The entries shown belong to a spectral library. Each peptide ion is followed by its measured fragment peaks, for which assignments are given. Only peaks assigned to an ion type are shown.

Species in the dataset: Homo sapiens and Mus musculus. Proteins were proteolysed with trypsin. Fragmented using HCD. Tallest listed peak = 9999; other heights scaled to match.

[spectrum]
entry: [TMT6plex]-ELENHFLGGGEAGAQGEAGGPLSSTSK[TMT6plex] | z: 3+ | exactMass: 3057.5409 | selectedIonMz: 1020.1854
|ProductMz|abundance|annotation|
|:---|:---|:---|
|110.071|1560|imm. H|
|120.081|979|imm. F|
|230.170|9999|intact tag|
|315.130|759|internal QGE|
|331.218|873|a1|
|359.211|765|b1|
|376.275|4105|y1|
|426.723|5409|b5^2|
|463.307|2846|y2|
|500.257|3599|b6^2|
|556.799|2223|b7^2|
|564.353|1557|y3|
|573.345|729|a3|
|601.341|1652|b3|
|631.837|996|y11^2|
|642.335|1288|b10^2|
|651.387|3422|y4|
|687.388|634|a4|
|698.355|816|b4-NH3|
|706.853|3400|b11^2|
|715.381|5832|b4|
|738.416|4928|y5|
|742.371|1320|b12^2|
|770.882|2521|b13^2|
|788.415|2358|y15^2|
|824.444|1362|a5|
|852.440|4500|b5|
|870.429|1377|b15^2|
|948.548|2414|y7|
|971.507|991|a6|
|999.507|2976|b6|
|1005.568|2108|y8|
|1062.598|2480|y9|
|1112.601|1868|b7|
|1133.634|2163|y10|
|1319.691|1524|y12|
|1412.686|1113|b11|
|1540.770|767|b13|
Posterior probability: 99%

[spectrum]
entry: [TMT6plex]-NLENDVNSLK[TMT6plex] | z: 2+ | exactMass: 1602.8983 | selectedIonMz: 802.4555
|ProductMz|abundance|annotation|
|:---|:---|:---|
|230.170|9999|intact tag|
|316.218|1602|a1|
|344.213|8249|b1|
|376.275|3814|y1|
|429.302|3425|a2|
|457.297|7936|b2|
|489.360|1079|y2|
|558.348|552|a3|
|576.392|1310|y3|
|586.341|2127|b3|
|673.406|235|y4-NH3|
|690.435|1786|y4|
|700.385|704|b4|
|789.504|1738|y5|
|793.448|439|precursor-H2O^2|
|793.945|1780|precursor-NH3^2|
|798.384|460|b5-NH3|
|815.410|4482|b5|
|904.532|655|y6|
|914.477|840|b6|
|1018.572|1013|y7|
|1028.520|1006|b7|
|1087.552|222|a8|
|1097.544|486|b8-H2O|
|1115.554|806|b8|
|1129.603|235|y8-H2O|
|1147.615|668|y8|
|1210.628|240|b9-H2O|
|1211.611|195|b9-NH3|
|1228.631|307|b9|
|1260.696|443|y9|
Posterior probability: 99%

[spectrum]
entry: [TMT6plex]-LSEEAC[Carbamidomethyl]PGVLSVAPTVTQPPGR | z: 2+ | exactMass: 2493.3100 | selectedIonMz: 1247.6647
|ProductMz|abundance|annotation|
|:---|:---|:---|
|175.118|2080|y1|
|230.169|9999|intact tag|
|312.165|1118|y3-NH3|
|315.258|3332|a1|
|329.190|790|y3|
|343.253|5078|b1|
|409.218|3564|y4-NH3|
|426.245|5439|y4|
|430.286|1909|b2|
|559.330|2925|b3|
|655.345|1133|y6|
|660.374|1628|a4|
|688.369|5703|b4|
|731.414|927|a5|
|759.406|3589|b5|
|891.440|4231|a6|
|919.434|5483|b6|
|952.516|3391|y9|
|1023.552|1908|y10|
|1073.500|1726|b8|
|1172.580|2304|b9|
|1209.654|2715|y12|
|1322.735|2893|y13|
|1453.767|1117|b12-H2O|
|1542.797|959|b13|
|1575.876|7392|y16|
|1735.915|2093|y17|
|1806.932|1682|y18|
Posterior probability: 99%

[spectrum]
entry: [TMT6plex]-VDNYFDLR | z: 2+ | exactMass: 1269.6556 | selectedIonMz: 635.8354
|ProductMz|abundance|annotation|
|:---|:---|:---|
|112.086|113|imm. R-NH3|
|120.080|668|imm. F|
|136.075|619|imm. Y|
|158.092|471|y1-NH3|
|175.118|1979|y1|
|230.169|1942|intact tag|
|271.176|740|y2-NH3|
|288.202|9999|y2|
|301.244|612|a1|
|329.238|727|b1|
|393.139|279|internal DNY|
|444.265|1308|b2|
|558.307|1020|b3|
|693.380|536|a4|
|721.371|1256|b4|
|827.403|691|y6|
|840.444|209|a5|
|868.442|411|b5|
|942.426|378|y7|
|983.465|4409|b6|
Posterior probability: 99%

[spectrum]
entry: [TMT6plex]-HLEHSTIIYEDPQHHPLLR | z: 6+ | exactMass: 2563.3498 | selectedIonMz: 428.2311
|ProductMz|abundance|annotation|
|:---|:---|:---|
|110.071|7451|imm. H|
|136.075|9999|imm. Y|
|158.092|552|y1-NH3|
|175.119|3610|y1|
|183.148|511|internal PL-CO|
|211.144|1091|internal PL|
|226.118|1562|internal PQ|
|230.170|7181|intact tag|
|247.130|640|internal HH-CO|
|249.159|1095|internal IY-CO|
|249.672|1754|y4^2|
|265.117|1272|internal YE-CO|
|275.125|1123|internal HH|
|277.152|586|internal IY|
|288.202|1636|y2|
|293.113|766|internal YE|
|318.204|1016|y5^2|
|333.192|500|y8^3|
|363.179|1868|internal PQH|
|364.703|671|b4-H2O^2|
|367.229|1987|b1|
|373.710|5646|b4^2|
|386.733|1904|y6^2|
|401.287|2171|y3|
|408.222|3680|b5-H2O^2|
|417.227|3412|b5^2|
|458.744|8481|b6-H2O^2|
|467.751|3368|b6^2|
|480.315|1142|b2|
|481.313|1629|y4-NH3|
|498.339|9167|y4|
|499.283|1643|y8^2|
|515.288|2901|b7-H2O^2|
|524.295|1534|b7^2|
|609.354|4188|b3|
|635.398|3993|y5|
|746.413|1051|b4|
|772.452|2561|y6|
|997.568|695|y8|
Posterior probability: 99%